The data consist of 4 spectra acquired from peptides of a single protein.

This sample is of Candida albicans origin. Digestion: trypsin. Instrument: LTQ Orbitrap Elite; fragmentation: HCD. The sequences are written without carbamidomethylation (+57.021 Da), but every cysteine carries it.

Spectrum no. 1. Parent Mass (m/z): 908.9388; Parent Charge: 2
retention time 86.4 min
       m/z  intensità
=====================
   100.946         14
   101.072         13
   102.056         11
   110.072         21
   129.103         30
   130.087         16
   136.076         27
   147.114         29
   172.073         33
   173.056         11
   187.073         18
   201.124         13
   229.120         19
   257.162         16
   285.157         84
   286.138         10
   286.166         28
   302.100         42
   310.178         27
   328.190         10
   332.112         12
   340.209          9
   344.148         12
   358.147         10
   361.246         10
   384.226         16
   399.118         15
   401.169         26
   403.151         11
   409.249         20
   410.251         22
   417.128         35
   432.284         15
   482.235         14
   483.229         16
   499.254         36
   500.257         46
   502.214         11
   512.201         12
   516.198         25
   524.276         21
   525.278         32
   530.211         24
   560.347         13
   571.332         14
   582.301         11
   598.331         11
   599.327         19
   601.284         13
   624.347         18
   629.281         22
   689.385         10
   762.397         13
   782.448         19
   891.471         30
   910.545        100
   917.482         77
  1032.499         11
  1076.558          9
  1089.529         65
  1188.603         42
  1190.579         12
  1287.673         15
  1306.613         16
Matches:
  LDDGEVVGDPMEQATLK - confident
Matched peaks: imm(Q) 101.072 | imm(E) 102.056 | y1-H2O 129.103 | y1-NH3 130.087 | y1 147.114 | a2 201.124 | b2 229.120 | int DGE 302.100 | int EVV-H2O 310.178 | int EVV 328.190 | b3 344.148 | int PME 358.147 | y3 361.246 | b4 401.169 | int DDGE 417.128 | y4 432.284 | a5 502.214 | b5-H2O 512.201 | b5 530.211 | y5 560.347 | a6 601.284 | b6 629.281 | y6 689.385 | y8 917.482 | y9 1032.499 | y10 1089.529 | y11 1188.603 | y12 1287.673

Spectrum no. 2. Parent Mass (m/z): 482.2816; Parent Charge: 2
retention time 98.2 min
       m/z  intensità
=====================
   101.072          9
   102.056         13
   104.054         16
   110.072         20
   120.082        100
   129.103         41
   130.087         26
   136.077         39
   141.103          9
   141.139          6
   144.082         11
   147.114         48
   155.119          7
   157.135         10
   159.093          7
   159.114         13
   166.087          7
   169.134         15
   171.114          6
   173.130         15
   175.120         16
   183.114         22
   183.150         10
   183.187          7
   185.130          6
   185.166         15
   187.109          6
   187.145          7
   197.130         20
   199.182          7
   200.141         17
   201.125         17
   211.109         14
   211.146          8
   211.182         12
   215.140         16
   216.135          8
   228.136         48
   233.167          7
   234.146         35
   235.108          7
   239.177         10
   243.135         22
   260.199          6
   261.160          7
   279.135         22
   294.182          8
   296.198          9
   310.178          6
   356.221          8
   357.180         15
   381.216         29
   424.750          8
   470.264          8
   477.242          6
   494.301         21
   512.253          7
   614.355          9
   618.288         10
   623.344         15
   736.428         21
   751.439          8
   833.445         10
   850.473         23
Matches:
  INLELFSK - confident
Matched peaks: imm(E) 102.056 | imm(F) 120.082 | y1-H2O 129.103 | y1-NH3 130.087 | y1 147.114 | a2 200.141 | b2-NH3 211.109 | int LE-CO 215.140 | y2-H2O 216.135 | b2 228.136 | int LF-CO 233.167 | y2 234.146 | int FS 235.108 | int LE 243.135 | int LF 261.160 | int LEL 356.221 | int NLE 357.180 | y3 381.216 | b4 470.264 | y4 494.301 | y5 623.344 | y6 736.428 | y7-NH3 833.445 | y7 850.473

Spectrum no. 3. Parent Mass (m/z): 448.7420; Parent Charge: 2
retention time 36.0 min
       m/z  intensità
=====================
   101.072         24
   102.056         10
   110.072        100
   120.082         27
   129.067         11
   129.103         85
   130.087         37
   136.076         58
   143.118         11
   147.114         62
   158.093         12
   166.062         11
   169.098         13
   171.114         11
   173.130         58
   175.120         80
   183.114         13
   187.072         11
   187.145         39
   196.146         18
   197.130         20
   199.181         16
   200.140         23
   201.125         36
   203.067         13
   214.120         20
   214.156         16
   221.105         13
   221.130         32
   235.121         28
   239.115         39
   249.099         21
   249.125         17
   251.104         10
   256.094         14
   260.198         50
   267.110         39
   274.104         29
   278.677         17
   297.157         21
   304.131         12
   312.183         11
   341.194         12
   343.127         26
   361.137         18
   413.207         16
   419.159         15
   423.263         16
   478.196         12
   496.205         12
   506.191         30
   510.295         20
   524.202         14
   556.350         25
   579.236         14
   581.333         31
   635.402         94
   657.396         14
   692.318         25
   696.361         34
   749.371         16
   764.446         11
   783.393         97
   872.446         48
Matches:
  ISDASYIK - confident
Matched peaks: y1-H2O 129.103 | y1-NH3 130.087 | imm(Y) 136.076 | y1 147.114 | a2 173.130 | b2-H2O 183.114 | b2 201.125 | int SDA-H2O 256.094 | y2 260.198 | int SDA 274.104 | int SDAS 361.137 | y3 423.263 | y4 510.295 | y5 581.333 | y6 696.361 | y7 783.393

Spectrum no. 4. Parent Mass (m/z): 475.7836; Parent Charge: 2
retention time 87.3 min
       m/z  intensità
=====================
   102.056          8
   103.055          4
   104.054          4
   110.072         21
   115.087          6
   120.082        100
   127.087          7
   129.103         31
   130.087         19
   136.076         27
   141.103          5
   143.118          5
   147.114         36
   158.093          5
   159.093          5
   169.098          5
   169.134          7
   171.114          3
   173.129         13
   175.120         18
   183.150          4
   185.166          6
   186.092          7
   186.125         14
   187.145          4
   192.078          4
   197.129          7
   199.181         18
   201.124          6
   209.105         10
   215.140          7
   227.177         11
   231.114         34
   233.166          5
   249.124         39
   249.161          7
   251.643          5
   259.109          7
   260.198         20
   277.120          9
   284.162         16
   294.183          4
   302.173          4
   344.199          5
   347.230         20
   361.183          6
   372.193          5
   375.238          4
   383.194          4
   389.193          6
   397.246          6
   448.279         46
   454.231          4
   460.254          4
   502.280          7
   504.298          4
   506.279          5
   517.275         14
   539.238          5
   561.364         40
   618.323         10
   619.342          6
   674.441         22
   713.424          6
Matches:
  EFIITSLK - confident
Matched peaks: a1 102.056 | imm(F) 120.082 | y1-H2O 129.103 | y1-NH3 130.087 | y1 147.114 | int SL-CO 173.129 | int IT-CO 187.145 | int IT-H2O 197.129 | int II-CO 199.181 | int SL 201.124 | int IT 215.140 | int II 227.177 | a2 249.124 | b2-H2O 259.109 | y2 260.198 | b2 277.120 | int ITS-H2O 284.162 | int ITS 302.173 | y3 347.230 | b3-H2O 372.193 | y4 448.279 | y5 561.364 | y6 674.441

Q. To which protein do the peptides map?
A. Ion-transporting P-type ATPase (SPF1, Q59Q34).

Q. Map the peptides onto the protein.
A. ISDASYIK (91-98), LDDGEVVGDPMEQATLK (534-550), INLELFSK (758-765), EFIITSLK (803-810).

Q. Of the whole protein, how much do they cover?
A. 41 of 1223 amino acid residues (3%).